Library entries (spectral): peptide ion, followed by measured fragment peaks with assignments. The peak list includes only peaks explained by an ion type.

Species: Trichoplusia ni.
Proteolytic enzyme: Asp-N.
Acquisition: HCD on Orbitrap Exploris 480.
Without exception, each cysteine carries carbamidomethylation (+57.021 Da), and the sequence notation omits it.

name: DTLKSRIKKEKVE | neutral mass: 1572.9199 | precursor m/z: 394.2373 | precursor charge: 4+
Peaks
130.0501,48 (y1-H2O)
148.0606,72 (y1)
189.0870,73 (a2)
217.0824,23 (b2)
247.1293,16 (y2)
357.2158,21 (y3-H2O)
365.4810,16 (y12++++)
365.7303,15 (y12++++ M+1)
372.8963,14 (y9+++)
389.7354,21 (precursor-H2O++++)
389.9841,31 (precursor-NH3++++)
415.5945,30 (y10+++)
453.2895,74 (y11+++)
476.3018,22 (b12+++)
486.9707,32 (y12+++)
504.2652,16 (y4)
558.8393,77 (y9++)
613.8801,22 (y10-H2O++)
614.3787,23 (y10-NH3++)
622.8885,100 (y10++)
END
Posterior probability: 0.99